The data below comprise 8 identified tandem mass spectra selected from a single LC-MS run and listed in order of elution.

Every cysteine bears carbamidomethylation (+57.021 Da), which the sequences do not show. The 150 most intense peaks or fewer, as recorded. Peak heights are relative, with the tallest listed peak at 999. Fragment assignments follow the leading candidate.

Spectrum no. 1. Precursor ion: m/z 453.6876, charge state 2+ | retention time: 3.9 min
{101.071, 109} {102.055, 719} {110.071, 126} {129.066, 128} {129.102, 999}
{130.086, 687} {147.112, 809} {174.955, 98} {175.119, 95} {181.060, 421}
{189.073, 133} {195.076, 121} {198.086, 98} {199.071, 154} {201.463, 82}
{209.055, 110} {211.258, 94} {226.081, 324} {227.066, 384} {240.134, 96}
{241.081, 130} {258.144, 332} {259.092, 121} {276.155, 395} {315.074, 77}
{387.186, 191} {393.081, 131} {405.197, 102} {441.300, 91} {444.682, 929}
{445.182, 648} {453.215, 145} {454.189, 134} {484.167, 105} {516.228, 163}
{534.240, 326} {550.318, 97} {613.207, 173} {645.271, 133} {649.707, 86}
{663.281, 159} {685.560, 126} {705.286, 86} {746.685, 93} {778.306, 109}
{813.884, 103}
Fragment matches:
- 147.11: y1
- 276.16: y2
- 405.20: y3
- 534.24: y4
- 663.28: y5
- 778.31: y6
- 129.10: y1-H2O
- 130.09: y1-NH3
- 258.14: y2-H2O
- 387.19: y3-H2O
- 516.23: y4-H2O
- 645.27: y5-H2O
- 226.08: b2-H2O
- 227.07: b2-NH3
- 484.17: b4-H2O
- 613.21: b5-H2O
- 101.07: a1
- 444.68: precursor-H2O++
- 241.08: internal EE-H2O
- 259.09: internal EE
- 102.06: imm E
- 445.18: precursor-H2O++ isotope
Peptide candidates:
1. QDEEEEK, probability 99%
Calculated monoisotopic mass: 905.3614 Da | Precursor error: -0.9 ppm | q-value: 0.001 | Order taken from the database: none

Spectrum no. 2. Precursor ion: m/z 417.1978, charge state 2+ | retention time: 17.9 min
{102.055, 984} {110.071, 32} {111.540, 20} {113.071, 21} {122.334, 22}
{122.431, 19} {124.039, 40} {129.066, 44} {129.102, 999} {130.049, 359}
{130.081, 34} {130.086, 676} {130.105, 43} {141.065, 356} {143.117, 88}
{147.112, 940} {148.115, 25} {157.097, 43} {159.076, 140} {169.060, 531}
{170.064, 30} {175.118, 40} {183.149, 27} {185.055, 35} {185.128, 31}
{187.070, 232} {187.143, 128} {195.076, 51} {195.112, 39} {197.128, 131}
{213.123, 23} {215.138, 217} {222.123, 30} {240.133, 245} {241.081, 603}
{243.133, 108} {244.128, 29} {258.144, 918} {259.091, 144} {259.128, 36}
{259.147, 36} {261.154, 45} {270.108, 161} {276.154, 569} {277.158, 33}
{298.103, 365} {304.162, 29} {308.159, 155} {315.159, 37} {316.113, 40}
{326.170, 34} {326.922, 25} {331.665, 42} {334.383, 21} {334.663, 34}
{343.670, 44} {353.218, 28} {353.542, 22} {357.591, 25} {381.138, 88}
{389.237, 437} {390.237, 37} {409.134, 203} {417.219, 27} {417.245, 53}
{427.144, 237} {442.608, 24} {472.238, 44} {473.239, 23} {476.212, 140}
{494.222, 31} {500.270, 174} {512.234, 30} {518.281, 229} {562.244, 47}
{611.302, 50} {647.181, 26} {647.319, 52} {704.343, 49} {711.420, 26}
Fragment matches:
- 147.11: y1
- 276.15: y2
- 389.24: y3
- 518.28: y4
- 647.32: y5
- 704.34: y6
- 187.07: b2
- 316.11: b3
- 129.10: y1-H2O
- 130.09: y1-NH3
- 258.14: y2-H2O
- 259.13: y2-NH3
- 500.27: y4-H2O
- 315.16: y5-H2O++
- 343.67: y6-H2O++
- 169.06: b2-H2O
- 298.10: b3-H2O
- 427.14: b4-H2O
- 102.06: a1
- 159.08: a2
- 215.14: internal EI-CO
- 241.08: internal EE-H2O
- 243.13: internal EI
- 259.09: internal EE
- 148.12: y1 isotope
- 170.06: b2-H2O isotope
- 259.15: y2-H2O isotope
- 277.16: y2 isotope
- 390.24: y3 isotope
Peptide candidates:
1. EGEEIEK, probability 99%
Calculated monoisotopic mass: 832.3814 Da | Precursor error: -0.5 ppm | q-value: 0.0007 | Order taken from the database: none

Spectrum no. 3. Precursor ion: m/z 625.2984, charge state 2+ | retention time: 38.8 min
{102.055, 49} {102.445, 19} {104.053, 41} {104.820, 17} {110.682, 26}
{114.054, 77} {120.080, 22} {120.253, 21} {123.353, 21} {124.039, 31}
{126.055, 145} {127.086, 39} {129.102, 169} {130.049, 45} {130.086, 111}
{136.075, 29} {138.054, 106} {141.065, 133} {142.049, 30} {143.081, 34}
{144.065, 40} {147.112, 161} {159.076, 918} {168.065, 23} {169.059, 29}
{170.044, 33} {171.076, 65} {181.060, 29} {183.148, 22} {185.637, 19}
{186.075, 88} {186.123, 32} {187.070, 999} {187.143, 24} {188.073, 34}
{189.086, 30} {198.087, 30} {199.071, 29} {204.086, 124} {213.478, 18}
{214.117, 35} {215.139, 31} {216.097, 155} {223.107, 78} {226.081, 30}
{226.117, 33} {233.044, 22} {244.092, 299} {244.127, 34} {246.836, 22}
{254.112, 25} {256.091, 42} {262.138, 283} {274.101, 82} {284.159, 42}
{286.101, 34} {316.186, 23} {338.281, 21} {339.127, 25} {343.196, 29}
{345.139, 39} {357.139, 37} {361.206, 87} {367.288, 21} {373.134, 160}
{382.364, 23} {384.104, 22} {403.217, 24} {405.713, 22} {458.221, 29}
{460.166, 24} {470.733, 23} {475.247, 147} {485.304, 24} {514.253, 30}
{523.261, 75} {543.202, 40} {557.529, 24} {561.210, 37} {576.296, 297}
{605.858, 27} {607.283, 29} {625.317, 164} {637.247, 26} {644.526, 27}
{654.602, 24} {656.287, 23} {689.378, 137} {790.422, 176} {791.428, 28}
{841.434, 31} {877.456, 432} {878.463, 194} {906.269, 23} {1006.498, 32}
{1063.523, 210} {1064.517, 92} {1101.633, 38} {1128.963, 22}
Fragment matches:
- 147.11: y1
- 262.14: y2
- 361.21: y3
- 475.25: y4
- 576.30: y5
- 689.38: y6
- 790.42: y7
- 877.46: y8
- 1006.50: y9
- 1063.52: y10
- 187.07: b2
- 244.09: b3
- 373.13: b4
- 460.17: b5
- 561.21: b6
- 129.10: y1-H2O
- 130.09: y1-NH3
- 244.13: y2-H2O
- 343.20: y3-H2O
- 458.22: y4-NH3
- 523.26: y10-H2O++
- 169.06: b2-H2O
- 226.08: b3-H2O
- 543.20: b6-H2O
- 656.29: b7-H2O
- 159.08: a2
- 216.10: a3
- 345.14: a4
- 171.08: internal ST-H2O
- 186.12: internal NV-CO
- 187.14: internal TI-CO
- 189.09: internal ST
- 214.12: internal NV
- 215.14: internal TI
- 256.09: internal GES-H2O
- 274.10: internal GES
- 316.19: internal TIT
- 403.22: internal STIT
- 102.06: imm E
- 188.07: b2 isotope
- 791.43: y7 isotope
- 878.46: y8 isotope
- 1064.52: y10 isotope
Peptide candidates:
1. DAGESTITNVDK, probability 99%
Calculated monoisotopic mass: 1248.5834 Da | Precursor error: -0.9 ppm | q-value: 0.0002 | Order taken from the database: D1-A2

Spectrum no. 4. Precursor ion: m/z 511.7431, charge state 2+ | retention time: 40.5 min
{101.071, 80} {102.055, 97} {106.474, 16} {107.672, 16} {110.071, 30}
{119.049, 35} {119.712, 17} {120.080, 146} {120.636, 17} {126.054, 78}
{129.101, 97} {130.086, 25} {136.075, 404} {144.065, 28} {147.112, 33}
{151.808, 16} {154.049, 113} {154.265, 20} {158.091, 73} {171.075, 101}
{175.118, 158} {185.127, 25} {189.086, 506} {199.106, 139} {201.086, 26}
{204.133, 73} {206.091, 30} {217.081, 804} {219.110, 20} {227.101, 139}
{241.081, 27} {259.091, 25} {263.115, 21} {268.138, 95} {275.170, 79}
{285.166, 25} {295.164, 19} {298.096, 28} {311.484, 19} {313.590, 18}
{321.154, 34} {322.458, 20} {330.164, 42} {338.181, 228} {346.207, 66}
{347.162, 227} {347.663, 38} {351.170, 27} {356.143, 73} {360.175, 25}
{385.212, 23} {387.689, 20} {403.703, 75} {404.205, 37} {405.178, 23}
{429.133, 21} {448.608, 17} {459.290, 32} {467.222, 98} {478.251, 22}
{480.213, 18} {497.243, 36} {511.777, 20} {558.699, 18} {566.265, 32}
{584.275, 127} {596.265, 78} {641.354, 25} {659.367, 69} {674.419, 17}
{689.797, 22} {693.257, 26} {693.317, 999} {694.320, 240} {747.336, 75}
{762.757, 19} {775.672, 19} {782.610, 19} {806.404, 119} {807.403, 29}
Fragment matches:
- 175.12: y1
- 338.18: y2
- 467.22: y3
- 596.27: y4
- 693.32: y5
- 347.16: y5++
- 806.40: y6
- 403.70: y6++
- 217.08: b2
- 330.16: b3
- 158.09: y1-NH3
- 321.15: y2-NH3
- 189.09: a2
- 199.11: internal PE-CO
- 227.10: internal PE
- 241.08: internal EE-H2O
- 259.09: internal EE
- 356.14: internal PEE
- 102.06: imm E
- 136.08: imm Y
- 347.66: y5++ isotope
- 404.21: y6++ isotope
- 694.32: y5 isotope
- 807.40: y6 isotope
Peptide candidates:
1. SEIPEEYR, probability 99%
Calculated monoisotopic mass: 1021.4716 Da | Precursor error: +0.0 ppm | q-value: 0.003 | Protein's organism: Brugia malayi | Order taken from the database: S1-E2

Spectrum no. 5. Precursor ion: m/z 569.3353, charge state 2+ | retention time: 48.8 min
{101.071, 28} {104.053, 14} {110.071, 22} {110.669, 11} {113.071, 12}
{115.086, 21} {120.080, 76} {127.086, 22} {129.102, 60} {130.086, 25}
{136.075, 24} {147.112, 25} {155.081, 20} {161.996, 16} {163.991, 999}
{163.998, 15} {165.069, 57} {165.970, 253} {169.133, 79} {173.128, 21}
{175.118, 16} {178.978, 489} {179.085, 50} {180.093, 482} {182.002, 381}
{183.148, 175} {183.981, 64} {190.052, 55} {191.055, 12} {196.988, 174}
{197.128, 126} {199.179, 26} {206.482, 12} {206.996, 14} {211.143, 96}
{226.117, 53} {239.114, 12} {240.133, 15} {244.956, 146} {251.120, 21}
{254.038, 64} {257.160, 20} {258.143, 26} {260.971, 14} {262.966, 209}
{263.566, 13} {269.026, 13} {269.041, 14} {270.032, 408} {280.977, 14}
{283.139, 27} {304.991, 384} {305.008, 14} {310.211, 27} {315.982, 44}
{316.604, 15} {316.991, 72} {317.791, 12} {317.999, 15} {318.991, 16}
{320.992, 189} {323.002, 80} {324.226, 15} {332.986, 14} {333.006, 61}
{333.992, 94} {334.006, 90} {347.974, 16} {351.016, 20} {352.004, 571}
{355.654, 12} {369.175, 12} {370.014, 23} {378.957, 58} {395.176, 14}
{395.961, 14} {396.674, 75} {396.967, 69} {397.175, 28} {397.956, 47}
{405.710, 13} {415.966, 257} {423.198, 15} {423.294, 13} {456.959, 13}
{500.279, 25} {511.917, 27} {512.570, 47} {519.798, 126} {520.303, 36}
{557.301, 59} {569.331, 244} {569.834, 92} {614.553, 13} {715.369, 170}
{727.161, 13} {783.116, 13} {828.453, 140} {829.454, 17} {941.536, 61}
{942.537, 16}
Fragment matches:
- 147.11: y1
- 500.28: y4
- 557.30: y5
- 715.37: y7
- 828.45: y8
- 941.54: y9
- 519.80: y10++
- 197.13: b2
- 310.21: b3
- 423.29: b4
- 129.10: y1-H2O
- 130.09: y1-NH3
- 257.16: y2-H2O
- 258.14: y2-NH3
- 169.13: a2
- 569.33: precursor++
- 101.07: imm Q
- 520.30: y10++ isotope
- 569.83: precursor++ isotope
- 829.45: y8 isotope
- 942.54: y9 isotope
Peptide candidates:
1. VPIIGTGPQQK, probability 90%
Calculated monoisotopic mass: 1136.6554 Da | Precursor error: +0.6 ppm | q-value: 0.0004 | Protein's organism: Brugia malayi | Order taken from the database: G5-T6, P8-Q10

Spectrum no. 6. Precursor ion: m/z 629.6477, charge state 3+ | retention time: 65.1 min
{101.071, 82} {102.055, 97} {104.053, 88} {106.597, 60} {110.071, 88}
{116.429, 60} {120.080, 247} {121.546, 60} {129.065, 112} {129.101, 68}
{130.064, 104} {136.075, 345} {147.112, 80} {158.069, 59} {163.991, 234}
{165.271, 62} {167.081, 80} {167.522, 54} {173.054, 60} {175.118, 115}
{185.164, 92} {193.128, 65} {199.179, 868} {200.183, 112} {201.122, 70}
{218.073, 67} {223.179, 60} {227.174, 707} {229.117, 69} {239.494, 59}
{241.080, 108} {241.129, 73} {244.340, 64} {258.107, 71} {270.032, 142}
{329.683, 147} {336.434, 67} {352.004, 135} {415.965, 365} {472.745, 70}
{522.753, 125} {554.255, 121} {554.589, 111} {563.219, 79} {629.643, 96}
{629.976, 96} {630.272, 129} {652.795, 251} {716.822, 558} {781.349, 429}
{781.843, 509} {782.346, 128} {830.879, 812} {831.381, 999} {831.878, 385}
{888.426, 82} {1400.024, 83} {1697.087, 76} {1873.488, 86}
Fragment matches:
- 175.12: y1
- 329.68: y5++
- 522.75: y9++
- 652.80: y11++
- 716.82: y12++
- 781.35: y13++
- 830.88: y14++
- 554.26: y14+++
- 227.17: b2
- 199.18: a2
- 629.64: precursor+++
- 201.12: internal VE-CO
- 229.12: internal VE
- 258.11: internal EQ
- 101.07: imm Q
- 102.06: imm E
- 104.05: imm M
- 200.18: a2 isotope
- 554.59: y14+++ isotope
- 629.98: precursor+++ isotope
- 831.38: y14++ isotope
- 831.88: y14++ 2nd isotope
Peptide candidates:
1. LLVEQMEAEADRTPER, probability 90%
Calculated monoisotopic mass: 1885.9204 Da | Precursor error: +0.5 ppm | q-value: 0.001 | Protein's organism: Brugia malayi | Order taken from the database: M6-E7, A8-D11, R12-E15

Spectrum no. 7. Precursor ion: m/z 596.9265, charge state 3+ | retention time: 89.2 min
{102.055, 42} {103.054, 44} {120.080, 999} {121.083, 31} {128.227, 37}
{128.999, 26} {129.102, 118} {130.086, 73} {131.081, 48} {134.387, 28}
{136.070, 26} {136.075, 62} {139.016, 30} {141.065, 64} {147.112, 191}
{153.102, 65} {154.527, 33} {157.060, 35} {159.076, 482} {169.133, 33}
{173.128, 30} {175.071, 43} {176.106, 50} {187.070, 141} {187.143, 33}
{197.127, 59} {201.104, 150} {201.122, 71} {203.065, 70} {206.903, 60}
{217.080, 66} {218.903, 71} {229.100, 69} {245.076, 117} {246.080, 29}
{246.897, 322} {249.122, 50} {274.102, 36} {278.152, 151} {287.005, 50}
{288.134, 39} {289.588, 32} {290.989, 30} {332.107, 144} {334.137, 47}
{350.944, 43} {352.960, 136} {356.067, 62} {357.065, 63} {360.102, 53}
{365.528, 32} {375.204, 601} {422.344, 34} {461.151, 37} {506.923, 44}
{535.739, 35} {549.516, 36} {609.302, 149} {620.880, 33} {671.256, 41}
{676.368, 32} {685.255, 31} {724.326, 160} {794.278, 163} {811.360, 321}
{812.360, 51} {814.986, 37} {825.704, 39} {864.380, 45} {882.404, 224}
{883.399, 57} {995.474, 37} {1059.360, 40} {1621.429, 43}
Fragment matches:
- 147.11: y1
- 278.15: y2
- 375.20: y3
- 609.30: y5
- 724.33: y6
- 811.36: y7
- 882.40: y8
- 995.47: y9
- 187.07: b2
- 334.14: b3
- 794.28: b7
- 129.10: y1-H2O
- 130.09: y1-NH3
- 864.38: y8-H2O
- 159.08: a2
- 175.07: internal SD-CO
- 201.10: internal PM-CO
- 203.07: internal SD
- 217.08: internal TD
- 229.10: internal PM
- 245.08: internal DE
- 249.12: internal FT
- 274.10: internal ASD
- 332.11: internal TDD
- 360.10: internal DDE
- 461.15: internal TDDE
- 102.06: imm E
- 120.08: imm F
- 121.08: imm F isotope
- 246.08: internal DE isotope
- 812.36: y7 isotope
Peptide candidates:
1. DAFTDDELASDSFPMK, probability 99%
Calculated monoisotopic mass: 1787.7560 Da | Precursor error: +0.9 ppm | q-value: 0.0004 | Order taken from the database: D1-A2, T4-E7, S12-F13

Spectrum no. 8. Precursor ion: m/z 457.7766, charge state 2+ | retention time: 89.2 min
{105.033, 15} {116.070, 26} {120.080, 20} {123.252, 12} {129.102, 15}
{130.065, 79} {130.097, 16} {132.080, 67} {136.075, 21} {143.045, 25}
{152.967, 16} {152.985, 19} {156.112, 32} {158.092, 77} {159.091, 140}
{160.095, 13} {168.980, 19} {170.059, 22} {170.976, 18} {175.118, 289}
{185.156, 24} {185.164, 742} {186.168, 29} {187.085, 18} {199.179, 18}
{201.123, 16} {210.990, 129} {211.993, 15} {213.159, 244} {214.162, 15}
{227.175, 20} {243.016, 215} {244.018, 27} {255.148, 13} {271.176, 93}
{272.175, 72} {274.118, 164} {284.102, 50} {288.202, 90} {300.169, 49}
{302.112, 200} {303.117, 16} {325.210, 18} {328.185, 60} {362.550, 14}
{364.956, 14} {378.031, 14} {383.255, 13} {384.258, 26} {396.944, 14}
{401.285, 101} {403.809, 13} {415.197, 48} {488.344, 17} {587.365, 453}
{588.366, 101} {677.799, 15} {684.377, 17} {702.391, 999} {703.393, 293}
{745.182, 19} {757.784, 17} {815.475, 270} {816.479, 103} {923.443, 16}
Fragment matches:
- 175.12: y1
- 288.20: y2
- 401.29: y3
- 587.37: y4
- 702.39: y5
- 815.48: y6
- 213.16: b2
- 328.19: b3
- 158.09: y1-NH3
- 271.18: y2-NH3
- 384.26: y3-NH3
- 684.38: y5-H2O
- 185.16: a2
- 199.18: internal IL-CO
- 227.18: internal IL
- 272.18: internal WI-CO
- 274.12: internal DW-CO
- 300.17: internal WI
- 302.11: internal DW
- 415.20: internal LDW
- 159.09: imm W
- 160.10: imm W isotope
- 186.17: a2 isotope
- 214.16: b2 isotope
- 303.12: internal DW isotope
- 588.37: y4 isotope
- 703.39: y5 isotope
- 816.48: y6 isotope
Peptide candidates:
1. VLDWILR, probability 99%
Calculated monoisotopic mass: 913.5385 Da | Precursor error: +0.1 ppm | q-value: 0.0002 | Protein's organism: Brugia malayi | Order taken from the database: none

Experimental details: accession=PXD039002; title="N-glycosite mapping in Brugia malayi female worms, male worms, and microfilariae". Material from Brugia malayi was analysed. Conditions of this sample: material: whole worms; time: adult female; treatment: PNGase F deglycosylation in 18O water; extract: total tryptic peptides (no enrichment). The proteins underwent trypsin digestion. Spectra were acquired by HCD fragmentation; the instrument was Q Exactive.